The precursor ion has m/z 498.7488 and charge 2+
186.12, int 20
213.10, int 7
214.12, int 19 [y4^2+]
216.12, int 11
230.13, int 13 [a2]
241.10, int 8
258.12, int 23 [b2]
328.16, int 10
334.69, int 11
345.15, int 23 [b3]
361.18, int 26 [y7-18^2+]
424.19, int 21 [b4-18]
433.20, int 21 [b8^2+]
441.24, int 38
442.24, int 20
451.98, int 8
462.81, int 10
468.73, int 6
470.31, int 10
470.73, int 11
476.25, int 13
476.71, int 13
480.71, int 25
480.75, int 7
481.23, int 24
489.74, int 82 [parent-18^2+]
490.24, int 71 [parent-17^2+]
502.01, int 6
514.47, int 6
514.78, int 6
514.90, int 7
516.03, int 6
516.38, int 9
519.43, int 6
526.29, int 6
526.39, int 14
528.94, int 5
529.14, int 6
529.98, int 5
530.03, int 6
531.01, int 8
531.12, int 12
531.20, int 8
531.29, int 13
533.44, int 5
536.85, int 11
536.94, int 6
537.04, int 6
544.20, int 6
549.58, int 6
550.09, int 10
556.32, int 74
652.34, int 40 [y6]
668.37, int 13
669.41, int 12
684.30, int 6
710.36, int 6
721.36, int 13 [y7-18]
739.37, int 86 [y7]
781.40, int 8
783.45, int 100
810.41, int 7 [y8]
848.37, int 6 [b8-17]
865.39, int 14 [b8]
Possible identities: {"WASPQHSAL": 0.99}
Modified residues: none
Monoisotopic mass: 995.4825 Da
Error: +0.6 ppm
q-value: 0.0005
Species: Homo sapiens
Neutral mass: 995.483 Da
Probable second peptide in the scan: NVNLPQGVR (2+, m/z 498.78): b3 328.16, b4 441.24, y5 556.32, y7 783.45

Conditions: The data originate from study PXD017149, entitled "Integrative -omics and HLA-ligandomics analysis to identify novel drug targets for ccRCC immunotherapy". The sample material stems from Homo sapiens. Experimental condition: material: tumor tissue; clinical group: clear cell renal cell carcinoma; extract: HLA class I peptides (W6/32 immunoprecipitation). There was no protease digestion in this experiment. Tandem mass spectra were obtained on LTQ Orbitrap by means of CID fragmentation.